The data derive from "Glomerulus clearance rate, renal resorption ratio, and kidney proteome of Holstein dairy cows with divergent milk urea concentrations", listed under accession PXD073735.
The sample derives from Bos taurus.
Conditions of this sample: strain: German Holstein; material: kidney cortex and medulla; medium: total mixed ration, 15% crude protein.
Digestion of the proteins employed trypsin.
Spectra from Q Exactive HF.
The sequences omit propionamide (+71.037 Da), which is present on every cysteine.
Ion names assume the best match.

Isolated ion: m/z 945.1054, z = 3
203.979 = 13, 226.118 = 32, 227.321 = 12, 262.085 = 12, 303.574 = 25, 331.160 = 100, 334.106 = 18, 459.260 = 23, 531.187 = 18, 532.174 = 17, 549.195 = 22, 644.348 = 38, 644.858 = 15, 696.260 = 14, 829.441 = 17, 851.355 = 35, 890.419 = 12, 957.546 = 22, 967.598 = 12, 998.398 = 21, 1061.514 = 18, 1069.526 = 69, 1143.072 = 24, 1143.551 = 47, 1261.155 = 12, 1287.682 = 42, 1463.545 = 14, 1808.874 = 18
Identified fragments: 331.160 y3 +PQS; 459.260 y4 +K; 1287.682 y11; 644.348 y11²⁺; 1069.526 y18²⁺; 1143.072 y19²⁺ +F; 334.106 b3 +ADM[Oxidation]; 549.195 b5 +NT; 696.260 b6 +F; 531.187 b5-H2O; 532.174 b5-NH3; 226.118 PQ internal; 262.085 M[Oxidation]N internal
Candidate: ADM[Oxidation]NTFPNFTFEDPKFEVVEKPQS
Chance of being right: 0.90
Formula: C128H185N29O42S; Calculated monoisotopic mass: 2832.2953 Da; Taxon: Bos taurus; Measured neutral mass: 2832.294 Da; Order not shown by the fragments: A1-M3, N4-T5, P7-D13, P14-E20, P22-S24